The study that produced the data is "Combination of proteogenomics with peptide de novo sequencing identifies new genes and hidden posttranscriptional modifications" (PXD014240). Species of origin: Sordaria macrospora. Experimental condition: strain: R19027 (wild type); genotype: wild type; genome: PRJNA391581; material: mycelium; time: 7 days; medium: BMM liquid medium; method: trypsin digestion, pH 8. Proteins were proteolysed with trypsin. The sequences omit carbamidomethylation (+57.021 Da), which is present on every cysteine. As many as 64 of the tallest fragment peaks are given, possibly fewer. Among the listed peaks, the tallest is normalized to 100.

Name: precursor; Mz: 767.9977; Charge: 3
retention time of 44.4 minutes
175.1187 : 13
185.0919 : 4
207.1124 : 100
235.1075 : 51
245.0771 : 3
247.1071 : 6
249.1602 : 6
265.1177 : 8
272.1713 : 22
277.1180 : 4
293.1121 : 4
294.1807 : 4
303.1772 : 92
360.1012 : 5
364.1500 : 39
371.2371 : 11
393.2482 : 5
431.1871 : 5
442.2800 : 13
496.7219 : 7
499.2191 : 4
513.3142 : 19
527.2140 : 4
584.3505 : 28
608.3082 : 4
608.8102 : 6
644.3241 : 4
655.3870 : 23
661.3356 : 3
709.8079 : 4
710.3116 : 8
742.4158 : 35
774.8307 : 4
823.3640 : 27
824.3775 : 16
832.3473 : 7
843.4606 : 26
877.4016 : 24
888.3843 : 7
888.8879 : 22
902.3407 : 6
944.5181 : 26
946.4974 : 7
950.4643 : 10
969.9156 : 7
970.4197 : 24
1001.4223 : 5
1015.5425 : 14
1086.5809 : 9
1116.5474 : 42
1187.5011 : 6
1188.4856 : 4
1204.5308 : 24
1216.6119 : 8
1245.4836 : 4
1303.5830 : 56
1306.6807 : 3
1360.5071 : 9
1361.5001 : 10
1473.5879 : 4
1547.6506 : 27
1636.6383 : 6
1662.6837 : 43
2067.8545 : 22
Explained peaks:
| m/z | ion |
|---|---|
| 175.1187 | y1 +R |
| 303.1772 | y2 +Q |
| 661.3356 | y5 +SRD |
| 877.4016 | y7 +SE |
| 496.7219 | y8++ +D |
| 1303.5830 | y11 +VPD |
| 709.8079 | y12++ +D |
| 1547.6506 | y13 +E |
| 1662.6837 | y14 +D |
| 888.3843 | y15++ +L |
| 969.9156 | y16++ +Y |
| 2067.8545 | y17 +E |
| 235.1075 | b2 +SF |
| 364.1500 | b3 +E |
| 527.2140 | b4 +Y |
| 207.1124 | a2 |
| 499.2191 | a4 |
| 245.0771 | int DE |
| 265.1177 | int EY-CO |
| 277.1180 | int FE |
| 293.1121 | int EY |
| 360.1012 | int DED |
Peptide: SFEYLDEDVPDDSESRDQR (prob. 99%)
Modifications: none; Theoretical neutral mass: 2300.9669 Da; Share of listed intensity explained: 50%; Bonds covered: 12 of 18; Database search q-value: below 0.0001; Protein's organism: Sordaria macrospora; Observed mass: 2300.971 Da
Likely also present: NTSASHGPAPPVVAATTSAAAAVPR, charge 3, m/z 767.74; its peaks: y2 272.1713, y3 371.2371, y5 513.3142, y6 584.3505, y7 655.3870, y8 742.4158, b9 823.3640, y9 843.4606, y10 944.5181, y12 1086.5809, b12 1116.5474